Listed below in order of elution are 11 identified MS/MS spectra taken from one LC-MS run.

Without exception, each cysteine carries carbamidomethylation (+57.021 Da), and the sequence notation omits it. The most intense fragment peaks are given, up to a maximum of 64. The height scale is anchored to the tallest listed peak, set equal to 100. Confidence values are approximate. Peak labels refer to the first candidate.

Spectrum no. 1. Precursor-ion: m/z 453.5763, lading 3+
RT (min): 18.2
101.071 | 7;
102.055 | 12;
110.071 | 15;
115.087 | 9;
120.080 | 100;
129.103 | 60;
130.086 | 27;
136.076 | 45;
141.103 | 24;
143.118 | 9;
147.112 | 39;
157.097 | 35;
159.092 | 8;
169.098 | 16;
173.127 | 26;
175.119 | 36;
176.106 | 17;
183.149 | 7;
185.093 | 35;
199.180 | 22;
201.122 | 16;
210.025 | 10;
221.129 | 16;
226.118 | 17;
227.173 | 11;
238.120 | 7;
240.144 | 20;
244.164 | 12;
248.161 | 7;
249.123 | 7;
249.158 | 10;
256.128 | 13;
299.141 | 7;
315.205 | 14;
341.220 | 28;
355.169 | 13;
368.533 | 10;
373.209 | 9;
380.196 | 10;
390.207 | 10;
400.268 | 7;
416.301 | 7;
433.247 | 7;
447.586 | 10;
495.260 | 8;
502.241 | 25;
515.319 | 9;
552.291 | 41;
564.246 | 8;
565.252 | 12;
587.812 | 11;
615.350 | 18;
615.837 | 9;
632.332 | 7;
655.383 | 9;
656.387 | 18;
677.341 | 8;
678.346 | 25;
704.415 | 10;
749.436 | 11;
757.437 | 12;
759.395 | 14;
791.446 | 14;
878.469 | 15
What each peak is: [(175.12, "y1"), (416.30, "y3"), (749.44, "y6"), (878.47, "y7"), (552.29, "y9²⁺"), (368.53, "y9³⁺"), (587.81, "y10²⁺"), (185.09, "b2"), (256.13, "b3"), (495.26, "y8-NH3²⁺"), (238.12, "b3-H2O"), (157.10, "a2"), (101.07, "Q immonium"), (102.06, "E immonium"), (120.08, "F immonium")]
Candidate peptides: {"SPAPQEGFEIKR": "99%"}
PTMs: none

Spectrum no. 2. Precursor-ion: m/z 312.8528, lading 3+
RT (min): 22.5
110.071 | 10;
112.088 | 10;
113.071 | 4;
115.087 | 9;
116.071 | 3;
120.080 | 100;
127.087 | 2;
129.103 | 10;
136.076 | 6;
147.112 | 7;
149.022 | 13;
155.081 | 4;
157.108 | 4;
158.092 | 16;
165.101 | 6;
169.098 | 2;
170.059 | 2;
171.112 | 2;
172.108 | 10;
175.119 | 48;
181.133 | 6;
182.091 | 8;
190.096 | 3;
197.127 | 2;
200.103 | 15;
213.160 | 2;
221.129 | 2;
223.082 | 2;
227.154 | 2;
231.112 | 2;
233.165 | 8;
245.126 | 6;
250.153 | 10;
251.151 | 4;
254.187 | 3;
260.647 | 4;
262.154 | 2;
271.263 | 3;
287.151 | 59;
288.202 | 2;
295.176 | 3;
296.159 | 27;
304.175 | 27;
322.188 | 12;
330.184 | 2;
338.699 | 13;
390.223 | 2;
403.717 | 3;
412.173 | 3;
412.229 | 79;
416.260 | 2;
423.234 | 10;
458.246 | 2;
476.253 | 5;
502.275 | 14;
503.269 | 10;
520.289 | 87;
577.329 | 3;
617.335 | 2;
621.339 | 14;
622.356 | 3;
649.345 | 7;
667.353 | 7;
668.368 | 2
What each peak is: [(175.12, "y1"), (322.19, "y2"), (423.23, "y3"), (520.29, "y4"), (260.65, "y4²⁺"), (338.70, "y5²⁺"), (412.23, "y6²⁺"), (157.11, "y1-H2O"), (158.09, "y1-NH3"), (304.18, "y2-H2O"), (502.28, "y4-H2O"), (330.18, "y5-NH3²⁺"), (403.72, "y6-NH3²⁺"), (233.17, "a2"), (112.09, "R-NH3 immonium"), (120.08, "F immonium")]
Candidate peptides: {"LFRPTFR": "99%"}
PTMs: none

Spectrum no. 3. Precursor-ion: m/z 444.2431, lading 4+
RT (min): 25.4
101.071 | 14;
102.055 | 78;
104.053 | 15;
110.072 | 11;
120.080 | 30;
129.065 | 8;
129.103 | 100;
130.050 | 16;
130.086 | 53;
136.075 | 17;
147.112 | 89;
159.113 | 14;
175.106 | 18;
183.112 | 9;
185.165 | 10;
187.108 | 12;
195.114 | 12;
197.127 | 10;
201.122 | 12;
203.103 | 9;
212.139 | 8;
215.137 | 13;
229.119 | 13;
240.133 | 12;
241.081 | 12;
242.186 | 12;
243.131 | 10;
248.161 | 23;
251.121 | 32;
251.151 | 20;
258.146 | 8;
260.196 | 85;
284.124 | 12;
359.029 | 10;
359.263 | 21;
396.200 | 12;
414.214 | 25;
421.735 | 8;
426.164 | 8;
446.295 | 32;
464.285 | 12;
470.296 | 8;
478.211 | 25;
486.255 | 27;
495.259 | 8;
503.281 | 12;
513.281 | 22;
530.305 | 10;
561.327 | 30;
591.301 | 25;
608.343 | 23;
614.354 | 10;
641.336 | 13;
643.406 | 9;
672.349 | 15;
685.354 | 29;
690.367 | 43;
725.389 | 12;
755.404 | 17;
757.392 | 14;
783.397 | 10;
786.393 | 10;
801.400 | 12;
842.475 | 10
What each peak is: [(147.11, "y1"), (260.20, "y2"), (359.26, "y3"), (446.30, "y4"), (561.33, "y5"), (690.37, "y6"), (258.15, "b2"), (486.26, "b4"), (614.35, "b5"), (842.48, "b7"), (421.74, "b7²⁺"), (129.10, "y1-H2O"), (130.09, "y1-NH3"), (242.19, "y2-H2O"), (215.14, "y4-NH3²⁺"), (672.35, "y6-H2O"), (801.40, "y7-H2O"), (240.13, "b2-H2O"), (470.30, "internal KVEI"), (102.06, "E immonium")]
Candidate peptides: {"KEEVKVEIEEDSVLK": "99%"}
PTMs: none

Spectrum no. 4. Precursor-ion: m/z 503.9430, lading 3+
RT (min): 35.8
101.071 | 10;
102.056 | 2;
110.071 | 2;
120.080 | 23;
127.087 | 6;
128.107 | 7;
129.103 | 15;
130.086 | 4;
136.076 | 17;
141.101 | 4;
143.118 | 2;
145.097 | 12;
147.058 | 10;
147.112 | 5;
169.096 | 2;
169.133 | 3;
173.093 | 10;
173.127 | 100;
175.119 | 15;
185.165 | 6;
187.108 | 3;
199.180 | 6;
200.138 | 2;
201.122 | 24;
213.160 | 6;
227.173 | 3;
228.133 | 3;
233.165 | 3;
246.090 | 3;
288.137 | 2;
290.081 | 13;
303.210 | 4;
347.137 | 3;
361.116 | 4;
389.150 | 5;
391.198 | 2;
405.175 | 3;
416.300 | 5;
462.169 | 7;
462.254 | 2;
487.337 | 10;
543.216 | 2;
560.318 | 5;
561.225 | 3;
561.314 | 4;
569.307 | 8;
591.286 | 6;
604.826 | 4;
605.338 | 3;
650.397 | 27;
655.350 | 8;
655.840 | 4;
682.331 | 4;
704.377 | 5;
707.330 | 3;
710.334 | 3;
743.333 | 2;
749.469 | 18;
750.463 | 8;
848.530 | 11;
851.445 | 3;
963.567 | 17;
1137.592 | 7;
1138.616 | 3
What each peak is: [(147.11, "y1"), (1137.59, "y9"), (569.31, "y9²⁺"), (604.83, "y10²⁺"), (655.35, "y11²⁺"), (201.12, "b2"), (129.10, "y1-H2O"), (130.09, "y1-NH3"), (173.13, "a2"), (101.07, "Q immonium"), (136.08, "Y immonium")]
Candidate peptides: {"LSTAQKYCQAVLK": "90%"}
PTMs: only the fixed ones

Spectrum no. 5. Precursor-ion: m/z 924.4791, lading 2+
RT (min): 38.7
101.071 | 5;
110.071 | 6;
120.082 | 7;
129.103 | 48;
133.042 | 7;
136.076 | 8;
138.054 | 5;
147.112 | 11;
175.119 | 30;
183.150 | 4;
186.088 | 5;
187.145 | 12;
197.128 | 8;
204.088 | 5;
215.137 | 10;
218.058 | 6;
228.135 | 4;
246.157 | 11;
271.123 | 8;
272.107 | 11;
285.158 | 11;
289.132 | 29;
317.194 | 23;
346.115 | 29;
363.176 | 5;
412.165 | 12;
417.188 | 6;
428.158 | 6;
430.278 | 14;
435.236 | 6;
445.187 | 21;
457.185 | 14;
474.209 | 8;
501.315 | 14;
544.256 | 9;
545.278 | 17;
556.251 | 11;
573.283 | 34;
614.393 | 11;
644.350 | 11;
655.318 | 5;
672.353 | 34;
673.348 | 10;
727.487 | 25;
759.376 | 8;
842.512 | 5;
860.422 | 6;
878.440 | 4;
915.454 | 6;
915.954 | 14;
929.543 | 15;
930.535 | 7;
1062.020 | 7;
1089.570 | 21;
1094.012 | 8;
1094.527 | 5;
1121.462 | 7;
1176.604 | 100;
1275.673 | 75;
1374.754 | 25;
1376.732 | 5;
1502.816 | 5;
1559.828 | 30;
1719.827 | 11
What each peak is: [(175.12, "y1"), (246.16, "y2"), (317.19, "y3"), (430.28, "y4"), (501.32, "y5"), (614.39, "y6"), (727.49, "y7"), (842.51, "y8"), (929.54, "y9"), (1089.57, "y10"), (1176.60, "y11"), (1275.67, "y12"), (1374.75, "y13"), (1502.82, "y14"), (1559.83, "y15"), (1719.83, "y16"), (860.42, "y16²⁺"), (289.13, "b2"), (474.21, "b4"), (573.28, "b5"), (672.35, "b6"), (759.38, "b7"), (1121.46, "b10"), (271.12, "b2-H2O"), (272.11, "b2-NH3"), (457.19, "b4-NH3"), (556.25, "b5-NH3"), (655.32, "b6-NH3"), (915.45, "prec-H2O²⁺"), (915.95, "prec-NH3²⁺"), (186.09, "internal GQ"), (218.06, "internal CG"), (228.14, "internal QV"), (285.16, "internal GQV"), (445.19, "internal CGQV"), (101.07, "Q immonium"), (133.04, "C(cam) immonium")]
Candidate peptides: {"KCGQVVSCSDILALAAR": "99%"}
PTMs: only the fixed ones

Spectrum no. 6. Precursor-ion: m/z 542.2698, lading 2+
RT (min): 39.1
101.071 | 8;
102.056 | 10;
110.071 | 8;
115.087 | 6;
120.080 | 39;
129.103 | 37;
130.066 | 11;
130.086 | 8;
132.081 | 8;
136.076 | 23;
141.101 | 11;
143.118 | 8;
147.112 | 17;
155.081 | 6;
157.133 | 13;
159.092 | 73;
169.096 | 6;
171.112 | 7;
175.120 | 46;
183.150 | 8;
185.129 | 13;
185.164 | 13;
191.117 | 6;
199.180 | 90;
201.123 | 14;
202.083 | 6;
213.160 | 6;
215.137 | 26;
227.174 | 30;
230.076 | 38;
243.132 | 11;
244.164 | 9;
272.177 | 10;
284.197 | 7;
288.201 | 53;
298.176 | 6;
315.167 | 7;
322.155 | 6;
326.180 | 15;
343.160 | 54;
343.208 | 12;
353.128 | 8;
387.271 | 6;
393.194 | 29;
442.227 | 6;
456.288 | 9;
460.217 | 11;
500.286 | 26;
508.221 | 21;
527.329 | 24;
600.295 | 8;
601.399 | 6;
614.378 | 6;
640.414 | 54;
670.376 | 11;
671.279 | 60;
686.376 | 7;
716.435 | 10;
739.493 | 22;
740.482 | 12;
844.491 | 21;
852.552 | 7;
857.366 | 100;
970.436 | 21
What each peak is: [(175.12, "y1"), (393.19, "y3"), (508.22, "y4"), (671.28, "y5"), (857.37, "y6"), (970.44, "y7"), (227.17, "b2"), (199.18, "a2"), (136.08, "Y immonium"), (159.09, "W immonium")]
Candidate peptides: {"ILWYDMSR": "99%"}
PTMs: none
Further peaks fit a co-eluting peptide: NDLVLALPAR (2+), giving b2 230.08, b3 343.16, y3 343.21, y5 527.33, y6 640.41

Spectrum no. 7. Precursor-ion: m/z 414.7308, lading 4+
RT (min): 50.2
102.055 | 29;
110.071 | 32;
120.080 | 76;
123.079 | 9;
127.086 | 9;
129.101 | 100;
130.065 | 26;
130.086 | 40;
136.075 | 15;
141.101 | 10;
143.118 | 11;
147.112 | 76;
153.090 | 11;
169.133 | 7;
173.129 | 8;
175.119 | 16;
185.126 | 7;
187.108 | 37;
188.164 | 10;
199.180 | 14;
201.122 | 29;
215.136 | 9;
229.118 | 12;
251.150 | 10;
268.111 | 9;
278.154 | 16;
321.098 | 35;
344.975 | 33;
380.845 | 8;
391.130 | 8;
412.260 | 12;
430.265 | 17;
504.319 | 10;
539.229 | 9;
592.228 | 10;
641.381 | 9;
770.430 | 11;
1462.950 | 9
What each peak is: [(147.11, "y1"), (278.15, "y2"), (504.32, "y4"), (641.38, "y5"), (770.43, "y6"), (430.27, "b4"), (129.10, "y1-H2O"), (130.09, "y1-NH3"), (412.26, "b4-H2O"), (102.06, "E immonium"), (110.07, "H immonium")]
Candidate peptides: {"TKLSIEDVEHLLMK": "90%"}
PTMs: none

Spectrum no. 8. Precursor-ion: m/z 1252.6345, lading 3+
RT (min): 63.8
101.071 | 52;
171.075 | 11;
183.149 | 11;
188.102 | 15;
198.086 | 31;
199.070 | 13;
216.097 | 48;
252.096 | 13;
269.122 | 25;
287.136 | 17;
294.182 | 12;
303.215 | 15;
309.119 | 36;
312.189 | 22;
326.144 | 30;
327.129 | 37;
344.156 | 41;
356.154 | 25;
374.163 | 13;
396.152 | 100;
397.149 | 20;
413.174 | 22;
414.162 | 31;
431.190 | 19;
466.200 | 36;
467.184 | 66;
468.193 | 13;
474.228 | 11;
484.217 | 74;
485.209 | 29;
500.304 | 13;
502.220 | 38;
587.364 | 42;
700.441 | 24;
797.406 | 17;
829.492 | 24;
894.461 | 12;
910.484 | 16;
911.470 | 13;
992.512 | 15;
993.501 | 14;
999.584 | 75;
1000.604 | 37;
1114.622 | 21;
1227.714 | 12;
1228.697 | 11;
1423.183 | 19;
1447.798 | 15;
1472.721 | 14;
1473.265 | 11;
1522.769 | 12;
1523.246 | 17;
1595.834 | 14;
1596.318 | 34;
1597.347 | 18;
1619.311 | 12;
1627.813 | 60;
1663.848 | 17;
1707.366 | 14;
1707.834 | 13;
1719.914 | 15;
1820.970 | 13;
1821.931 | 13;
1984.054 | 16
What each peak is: [(303.22, "y2"), (587.36, "y5"), (294.18, "y5²⁺"), (700.44, "y6"), (829.49, "y7"), (999.58, "y9"), (500.30, "y9²⁺"), (1114.62, "y10"), (1227.71, "y11"), (1447.80, "y13"), (1719.91, "y16"), (1820.97, "y17"), (992.51, "y18²⁺"), (1522.77, "y27²⁺"), (1627.81, "y29²⁺"), (216.10, "b2"), (344.16, "b3"), (431.19, "b4"), (502.22, "b5"), (1595.83, "y29-CH4SO²⁺"), (1619.31, "y29-NH3²⁺"), (198.09, "b2-H2O"), (199.07, "b2-NH3"), (326.14, "b3-H2O"), (327.13, "b3-NH3"), (413.17, "b4-H2O"), (414.16, "b4-NH3"), (484.22, "b5-H2O"), (485.21, "b5-NH3"), (894.46, "b9-H2O"), (101.07, "a1"), (188.10, "a2"), (287.14, "internal QSA")]
Candidate peptides: {"QSQSAPLTVEEQIM[+15.9949]TIYTGTNGYLDGLEIGQVRK": "90%"}
PTMs: oxidation on M14

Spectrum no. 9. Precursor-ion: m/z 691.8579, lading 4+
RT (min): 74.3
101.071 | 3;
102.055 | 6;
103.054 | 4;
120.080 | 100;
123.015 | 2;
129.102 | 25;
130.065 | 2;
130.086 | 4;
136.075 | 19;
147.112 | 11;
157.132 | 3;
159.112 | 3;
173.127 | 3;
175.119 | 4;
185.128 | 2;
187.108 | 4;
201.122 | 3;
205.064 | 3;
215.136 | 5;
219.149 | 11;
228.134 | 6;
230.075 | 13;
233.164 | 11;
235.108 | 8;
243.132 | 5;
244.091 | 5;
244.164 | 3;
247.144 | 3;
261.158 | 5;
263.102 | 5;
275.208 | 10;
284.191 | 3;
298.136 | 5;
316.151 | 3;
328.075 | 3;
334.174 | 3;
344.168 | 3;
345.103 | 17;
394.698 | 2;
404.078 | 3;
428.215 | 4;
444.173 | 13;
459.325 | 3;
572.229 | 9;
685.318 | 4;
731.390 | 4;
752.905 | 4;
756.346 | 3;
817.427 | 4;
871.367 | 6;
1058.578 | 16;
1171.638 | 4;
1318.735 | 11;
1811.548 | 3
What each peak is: [(147.11, "y1"), (275.21, "y2"), (459.33, "y4"), (1058.58, "y9"), (1318.74, "y11"), (752.91, "y13²⁺"), (817.43, "y14²⁺"), (230.08, "b2"), (345.10, "b3"), (444.17, "b4"), (572.23, "b5"), (685.32, "b6"), (756.35, "b7"), (871.37, "b8"), (129.10, "y1-H2O"), (130.09, "y1-NH3"), (328.08, "b3-NH3"), (157.13, "internal LA-CO"), (159.11, "internal SV-CO"), (185.13, "internal LA"), (187.11, "internal SV"), (215.14, "internal IE-CO"), (219.15, "internal VF-CO"), (228.13, "internal VQ"), (233.16, "internal FI-CO"), (235.11, "internal DF-CO"), (243.13, "internal IE"), (244.09, "internal NE"), (247.14, "internal VF"), (261.16, "internal FI"), (263.10, "internal DF"), (298.14, "internal ESV-H2O"), (316.15, "internal ESV"), (334.17, "internal SVF"), (101.07, "Q immonium"), (102.06, "E immonium"), (120.08, "F immonium")]
Candidate peptides: {"NDDVQLADFIESVFLNEQVEAIKK": "99%"}
PTMs: none

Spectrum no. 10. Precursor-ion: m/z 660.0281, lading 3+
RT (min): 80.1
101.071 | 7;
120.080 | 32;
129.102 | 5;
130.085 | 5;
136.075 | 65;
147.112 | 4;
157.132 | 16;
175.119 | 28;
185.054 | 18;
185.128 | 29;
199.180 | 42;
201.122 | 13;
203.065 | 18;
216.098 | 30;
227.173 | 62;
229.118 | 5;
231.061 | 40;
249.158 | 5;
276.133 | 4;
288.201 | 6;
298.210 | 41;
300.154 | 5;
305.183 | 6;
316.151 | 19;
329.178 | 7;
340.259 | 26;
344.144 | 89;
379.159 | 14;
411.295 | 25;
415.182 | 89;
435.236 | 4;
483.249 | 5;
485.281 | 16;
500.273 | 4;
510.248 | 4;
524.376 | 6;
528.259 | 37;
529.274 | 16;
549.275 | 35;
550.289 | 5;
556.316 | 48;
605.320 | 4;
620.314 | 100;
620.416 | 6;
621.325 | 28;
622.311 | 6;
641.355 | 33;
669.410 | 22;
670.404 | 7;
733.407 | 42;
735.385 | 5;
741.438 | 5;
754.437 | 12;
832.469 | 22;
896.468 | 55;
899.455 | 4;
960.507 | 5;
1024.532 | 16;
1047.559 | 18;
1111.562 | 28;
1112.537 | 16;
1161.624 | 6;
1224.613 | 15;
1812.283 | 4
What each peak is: [(175.12, "y1"), (288.20, "y2"), (435.24, "y3"), (549.28, "y4"), (620.31, "y5"), (733.41, "y6"), (896.47, "y7"), (1024.53, "y8"), (1111.56, "y9"), (231.06, "b2"), (344.14, "b3"), (415.18, "b4"), (528.26, "b5"), (641.36, "b6"), (754.44, "b7"), (485.28, "y4-CH4SO"), (556.32, "y5-CH4SO"), (832.47, "y7-CH4SO"), (1047.56, "y9-CH4SO"), (510.25, "b5-H2O"), (203.07, "a2"), (316.15, "a3"), (500.27, "a5"), (157.13, "internal IA-CO"), (185.13, "internal IA"), (199.18, "internal II-CO"), (201.12, "internal LS"), (216.10, "internal SQ"), (227.17, "internal II"), (229.12, "internal DI"), (298.21, "internal IAI"), (300.15, "internal DIA"), (340.26, "internal IIL"), (379.16, "internal SQY"), (411.30, "internal IAII"), (101.07, "Q immonium"), (136.08, "Y immonium")]
Candidate peptides: {"DDIAIILLSQYIANM[+15.9949]IR": "99%"}
PTMs: oxidation on M15

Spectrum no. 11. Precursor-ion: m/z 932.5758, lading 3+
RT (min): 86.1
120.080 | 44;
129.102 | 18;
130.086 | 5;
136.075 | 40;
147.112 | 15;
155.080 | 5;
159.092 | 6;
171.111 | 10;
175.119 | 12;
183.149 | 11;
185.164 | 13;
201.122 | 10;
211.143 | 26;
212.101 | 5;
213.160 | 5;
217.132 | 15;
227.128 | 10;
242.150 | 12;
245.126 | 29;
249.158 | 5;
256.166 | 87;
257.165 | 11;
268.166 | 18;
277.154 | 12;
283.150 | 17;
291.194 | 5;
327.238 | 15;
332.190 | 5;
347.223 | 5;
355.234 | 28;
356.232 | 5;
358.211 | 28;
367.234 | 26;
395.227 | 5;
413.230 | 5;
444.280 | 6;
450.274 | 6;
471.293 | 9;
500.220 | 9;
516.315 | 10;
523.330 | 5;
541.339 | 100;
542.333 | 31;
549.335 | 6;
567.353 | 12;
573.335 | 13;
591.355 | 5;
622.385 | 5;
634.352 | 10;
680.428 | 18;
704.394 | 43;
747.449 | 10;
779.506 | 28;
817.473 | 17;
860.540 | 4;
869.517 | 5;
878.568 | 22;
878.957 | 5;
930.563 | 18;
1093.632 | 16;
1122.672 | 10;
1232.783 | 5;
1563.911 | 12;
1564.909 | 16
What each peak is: [(147.11, "y1"), (347.22, "y3"), (444.28, "y4"), (541.34, "y5"), (704.39, "y6"), (817.47, "y7"), (930.56, "y8"), (1093.63, "y9"), (1563.91, "y13"), (256.17, "b3"), (355.23, "b4"), (622.39, "b7"), (1232.78, "b13"), (129.10, "y1-H2O"), (130.09, "y1-NH3"), (523.33, "y5-H2O"), (327.24, "a4"), (155.08, "internal PG"), (171.11, "internal GL"), (185.16, "internal IV-CO"), (201.12, "internal SL"), (213.16, "internal IV"), (217.13, "internal PF-CO"), (245.13, "internal PF"), (249.16, "internal LY-CO"), (268.17, "internal PGL"), (277.15, "internal LY"), (358.21, "internal PFL"), (367.23, "internal IVPG"), (395.23, "internal PPTV"), (471.29, "internal PFLL"), (120.08, "F immonium"), (136.08, "Y immonium"), (1564.91, "y13 M+1")]
Candidate peptides: {"AAIVPGLVSLIVVPFLLYLIYPPTVK": "90%"}
PTMs: none

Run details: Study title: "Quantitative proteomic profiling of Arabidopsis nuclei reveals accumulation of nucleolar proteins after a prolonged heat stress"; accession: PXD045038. Organism of origin: Arabidopsis thaliana. Percoll-gradient nuclei isolation from seedlings; nuclear proteins stacked in SDS-PAGE gel, in-gel trypsin digestion; nanoAcquity nanoLC coupled to Q Exactive Plus, data-dependent acquisition, label-free XIC quantification (Proline). Sample conditions: strain: Col-0; material: seedling nuclei; time: 15-day-old seedlings; medium: MS medium with 1% sucrose; extract: nuclear protein extract. The proteins underwent trypsin digestion. Instrument: Q Exactive Plus.